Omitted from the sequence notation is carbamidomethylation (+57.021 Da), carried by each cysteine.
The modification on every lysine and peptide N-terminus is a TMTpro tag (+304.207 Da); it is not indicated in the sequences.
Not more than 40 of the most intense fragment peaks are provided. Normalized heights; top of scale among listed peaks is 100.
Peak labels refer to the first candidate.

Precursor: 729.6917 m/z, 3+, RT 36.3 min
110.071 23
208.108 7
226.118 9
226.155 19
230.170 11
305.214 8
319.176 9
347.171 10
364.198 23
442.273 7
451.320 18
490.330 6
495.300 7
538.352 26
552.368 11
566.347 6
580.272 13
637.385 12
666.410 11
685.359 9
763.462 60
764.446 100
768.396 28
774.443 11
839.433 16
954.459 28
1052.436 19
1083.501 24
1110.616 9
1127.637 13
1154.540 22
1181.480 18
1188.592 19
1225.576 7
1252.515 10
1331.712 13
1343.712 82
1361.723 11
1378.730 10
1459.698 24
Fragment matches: 763.462 y4, 768.396 b4-H3PO4, 954.459 b6-H3PO4, 538.352 y2, 1083.501 b7-H3PO4, 110.071 Imm-H, 1154.540 b8-H3PO4, 1052.436 b6, 1181.480 b7, 451.320 y1, 839.433 b5-H3PO4, 666.410 y3, 1252.515 b8, 226.118 int. PQ, 685.359 b3, 305.214 intact tag, 442.273 b1, 1225.576 b9-H3PO4
Shortlist: {"HNET(+79.97)ADEAATPQSK": "high, 99%"}
Modifications: phosphorylation on T4
Formula: C76[13C]14H146N21[15N]4O35P
Explained intensity: 45%
Bond coverage: 9 of 13
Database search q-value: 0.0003
From protein: Nucleolar and coiled-body phosphoprotein 1 (Nolc1, P41777)
Taxon: Rattus norvegicus
Residues the ladder does not order: N2-E3, T4-D6, A9-T10

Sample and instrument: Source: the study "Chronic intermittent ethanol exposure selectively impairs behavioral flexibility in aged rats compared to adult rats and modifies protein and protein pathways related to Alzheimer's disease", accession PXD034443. Sample origin: Rattus norvegicus. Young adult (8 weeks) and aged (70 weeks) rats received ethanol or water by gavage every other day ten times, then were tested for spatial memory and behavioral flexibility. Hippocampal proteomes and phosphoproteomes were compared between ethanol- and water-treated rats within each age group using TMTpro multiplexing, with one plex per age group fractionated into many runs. Experimental condition: material: hippocampus; time: young adult (8 weeks old at start); extract: phosphopeptide enrichment; tmt mix: ethanol gavage and water gavage rats; fraction: 3. The digestion used trypsin. Measurements were performed with Q Exactive HF as the instrument.